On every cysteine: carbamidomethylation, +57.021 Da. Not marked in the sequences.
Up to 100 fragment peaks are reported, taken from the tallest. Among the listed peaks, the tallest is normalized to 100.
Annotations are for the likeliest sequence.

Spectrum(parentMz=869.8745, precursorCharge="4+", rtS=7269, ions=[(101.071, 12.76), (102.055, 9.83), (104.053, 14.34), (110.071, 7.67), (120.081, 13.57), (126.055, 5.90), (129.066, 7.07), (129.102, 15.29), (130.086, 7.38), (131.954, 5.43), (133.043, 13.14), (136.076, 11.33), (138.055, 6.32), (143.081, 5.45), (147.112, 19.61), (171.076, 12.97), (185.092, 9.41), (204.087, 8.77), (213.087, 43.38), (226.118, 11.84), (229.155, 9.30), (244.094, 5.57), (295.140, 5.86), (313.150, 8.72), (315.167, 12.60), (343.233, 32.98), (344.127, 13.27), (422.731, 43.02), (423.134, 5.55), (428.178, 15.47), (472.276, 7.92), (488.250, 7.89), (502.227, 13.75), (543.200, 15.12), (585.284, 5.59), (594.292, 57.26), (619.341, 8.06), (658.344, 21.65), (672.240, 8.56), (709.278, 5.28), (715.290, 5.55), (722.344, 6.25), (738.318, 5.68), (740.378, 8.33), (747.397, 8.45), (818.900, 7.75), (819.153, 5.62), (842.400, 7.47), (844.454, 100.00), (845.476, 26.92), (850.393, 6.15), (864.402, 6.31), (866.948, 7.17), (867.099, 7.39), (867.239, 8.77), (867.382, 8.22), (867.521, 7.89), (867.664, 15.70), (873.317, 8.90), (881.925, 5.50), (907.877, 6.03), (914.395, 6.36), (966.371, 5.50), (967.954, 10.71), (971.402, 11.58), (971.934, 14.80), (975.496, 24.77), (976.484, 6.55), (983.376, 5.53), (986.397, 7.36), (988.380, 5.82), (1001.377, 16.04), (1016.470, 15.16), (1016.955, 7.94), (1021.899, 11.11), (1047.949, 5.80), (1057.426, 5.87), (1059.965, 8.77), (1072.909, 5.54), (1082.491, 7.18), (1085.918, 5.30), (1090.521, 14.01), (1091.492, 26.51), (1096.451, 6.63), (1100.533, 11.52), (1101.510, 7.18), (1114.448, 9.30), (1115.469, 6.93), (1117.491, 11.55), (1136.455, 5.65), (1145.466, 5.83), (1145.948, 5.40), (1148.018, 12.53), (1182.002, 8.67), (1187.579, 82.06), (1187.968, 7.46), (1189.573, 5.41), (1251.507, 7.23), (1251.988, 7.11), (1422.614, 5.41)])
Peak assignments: 147.11 is y(1); 343.23 is y(3); 472.28 is y(4); 619.34 is y(5); 747.40 is y(6); 844.45 is y(7); 422.73 is y(7)++; 975.50 is y(8); 488.25 is y(8)++; 1090.52 is y(9); 1187.58 is y(10); 594.29 is y(10)++; 1016.47 is y(18)++; 1059.97 is y(19)++; 1117.49 is y(20)++; 1182.00 is y(21)++; 129.07 is b(2); 226.12 is b(3); 313.15 is b(4); 1001.38 is b(11); 1114.45 is b(12); 971.40 is b(20)++; 1145.47 is b(23)++; 1251.51 is b(25)++; 129.10 is y(1)-H2O; 130.09 is y(1)-NH3; 229.16 is y(2)-NH3; 585.28 is y(10)-H2O++; 295.14 is b(4)-H2O; 983.38 is b(11)-H2O; 1096.45 is b(12)-H2O; 1085.92 is b(22)-H2O++; 1136.46 is b(23)-H2O++; 101.07 is a(2); 185.09 is int. PS; 213.09 is int. PD; 244.09 is int. QD; 315.17 is int. SGGI; 344.13 is int. PDM; 428.18 is int. PSQD; 502.23 is int. PQFE; 543.20 is int. PSQDD; 102.06 is immonium E; 104.05 is immonium M; 120.08 is immonium F; 133.04 is immonium C(cam)
Peptide: GAPSQDDESGGIEDSPDRGACSTPDMPQFEPVK - secure
Formula: C142H218N40O58S2
Calculated mass: 3475.4780 Da
Bonds covered: 18 of 32
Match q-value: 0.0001
Protein's organism: Homo sapiens

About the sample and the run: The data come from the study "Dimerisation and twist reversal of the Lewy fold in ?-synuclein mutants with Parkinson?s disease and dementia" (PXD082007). Taxonomy: Homo sapiens. Sample details: material: brain; extract: sarkosyl-insoluble fraction; method: label-free LC-MS/MS, Q Exactive Plus. Digestion of the proteins employed trypsin. Fragmentation | HCD.